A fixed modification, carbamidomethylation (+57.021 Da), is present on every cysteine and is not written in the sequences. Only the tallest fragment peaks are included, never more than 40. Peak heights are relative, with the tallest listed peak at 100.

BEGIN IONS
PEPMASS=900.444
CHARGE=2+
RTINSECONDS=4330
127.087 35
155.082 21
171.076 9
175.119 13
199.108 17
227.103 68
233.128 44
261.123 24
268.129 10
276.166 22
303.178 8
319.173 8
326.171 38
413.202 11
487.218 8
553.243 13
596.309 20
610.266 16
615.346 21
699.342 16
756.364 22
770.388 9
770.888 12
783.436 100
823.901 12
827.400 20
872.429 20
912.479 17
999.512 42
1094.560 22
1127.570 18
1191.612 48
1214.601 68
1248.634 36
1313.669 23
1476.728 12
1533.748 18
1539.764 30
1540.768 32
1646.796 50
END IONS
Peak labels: y1 at 175.119, y2 at 276.166, y5 at 615.346, y7 at 783.436, y8 at 912.479, y9 at 999.512, y10 at 1127.570, y11 at 1214.601, y12 at 1313.669, y14 at 1539.764, y14 2+ at 770.388, b2 at 261.123, b4 at 487.218, a2 at 233.128, int PE-CO at 199.108, int PE at 227.103, int PEV at 326.171, int PEVS at 413.202, y14 2+ M+1 at 770.888, y14 M+1 at 1540.768
Putative peptide: PYPEVSQSEPAPLETR (0.99)
Molecular formula: C79H122N20O28
Theoretical neutral mass: 1798.8737 Da
Matched intensity: 60%
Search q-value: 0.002
Source protein: Target of Nesh-SH3 (ABI3BP, Q7Z7G0)
Neutral mass: 1798.873 Da
Residues whose order the peaks leave open: P1-Y2, P3-E4, P10-A11, P12-E14

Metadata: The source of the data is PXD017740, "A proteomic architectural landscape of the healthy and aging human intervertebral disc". Source organism: Homo sapiens. Sample conditions: material: intervertebral disc; extract: 4M guanidine hydrochloride extract, tryptic peptides; fraction: high pH reversed-phase fraction 2. Proteins were cut into peptides with trypsin. Note that the data were acquired on Orbitrap Fusion Lumos with HCD fragmentation.